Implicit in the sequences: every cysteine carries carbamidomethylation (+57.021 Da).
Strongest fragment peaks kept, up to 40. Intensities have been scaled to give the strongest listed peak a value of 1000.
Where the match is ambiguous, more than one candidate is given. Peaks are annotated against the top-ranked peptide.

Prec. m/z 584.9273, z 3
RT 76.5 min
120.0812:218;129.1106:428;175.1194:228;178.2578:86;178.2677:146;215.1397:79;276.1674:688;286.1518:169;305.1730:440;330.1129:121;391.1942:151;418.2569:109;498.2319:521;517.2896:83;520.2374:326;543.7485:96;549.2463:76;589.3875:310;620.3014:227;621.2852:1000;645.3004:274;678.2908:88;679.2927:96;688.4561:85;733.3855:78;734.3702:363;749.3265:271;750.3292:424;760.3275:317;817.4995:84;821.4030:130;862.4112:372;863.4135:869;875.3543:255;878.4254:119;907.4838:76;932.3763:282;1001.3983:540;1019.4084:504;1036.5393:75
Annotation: {"y1": 175.1194, "y2": 276.1674, "y3": 391.1942, "y4": 520.2374, "y5": 621.2852, "y6": 734.3702, "y7": 821.4030, "y8": 878.4254, "b2": 286.1518, "b4": 498.2319, "b5": 645.3004, "b6": 760.3275, "b7": 875.3543, "b8": 932.3763, "b9": 1019.4084, "b9-H2O": 1001.3983, "LT internal": 215.1397, "imm(F)": 120.0812}
Hits:
- REPDFDDGSLTEN(deam)TR, 99%
Modified residues: deamidation on N13 | Chemical formula: C71H109N21O31 | Matched intensity: 57% | Backbone bonds with an ion: 12 of 14 | Organism: Rhizobium etli | Order not fixed by the main ion series: R1-E2, P3-D4

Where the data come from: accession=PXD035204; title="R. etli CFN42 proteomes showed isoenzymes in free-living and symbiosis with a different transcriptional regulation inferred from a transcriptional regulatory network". Taxon: Rhizobium etli CFN 42. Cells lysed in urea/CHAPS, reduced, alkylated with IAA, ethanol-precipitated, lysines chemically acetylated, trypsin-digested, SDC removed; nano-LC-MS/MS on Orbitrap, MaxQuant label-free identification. The sample: strain: CFN42; material: free-living cells; setting: free-living culture; time: 6 h growth; medium: minimal medium with ammonium chloride and succinate. The protein sample was treated with trypsin for digestion. For these measurements the instrument was LTQ and fragmentation was done by HCD.